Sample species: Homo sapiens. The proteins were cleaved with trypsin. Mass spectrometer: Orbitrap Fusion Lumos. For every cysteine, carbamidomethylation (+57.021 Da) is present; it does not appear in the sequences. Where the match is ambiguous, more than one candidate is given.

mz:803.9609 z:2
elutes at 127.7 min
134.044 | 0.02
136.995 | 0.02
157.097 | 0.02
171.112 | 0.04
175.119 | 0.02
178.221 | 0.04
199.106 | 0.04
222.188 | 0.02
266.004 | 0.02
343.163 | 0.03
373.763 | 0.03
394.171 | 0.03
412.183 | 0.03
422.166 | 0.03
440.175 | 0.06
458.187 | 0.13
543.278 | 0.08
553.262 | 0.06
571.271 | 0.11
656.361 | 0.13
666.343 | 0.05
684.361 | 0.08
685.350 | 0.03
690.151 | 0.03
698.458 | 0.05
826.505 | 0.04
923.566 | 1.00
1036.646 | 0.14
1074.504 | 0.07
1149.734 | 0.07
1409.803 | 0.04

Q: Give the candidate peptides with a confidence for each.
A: PTGSDLLPGAPILSLR - secure, 99%

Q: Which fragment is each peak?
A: 923.566 y9; 1036.646 y10; 458.187 b5; 656.361 a7; 571.271 b6; 543.278 a6; 684.361 b7; 1149.734 y11; 553.262 b6-H2O; 440.175 b5-H2O; 666.343 b7-H2O; 698.458 y6; 171.112 a2; 826.505 y8; 199.106 b2; 343.163 b4; 175.119 y1

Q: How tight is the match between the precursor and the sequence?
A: m/z (calc) = 803.9618; error = -1.1 ppm.

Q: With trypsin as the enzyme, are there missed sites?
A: None present.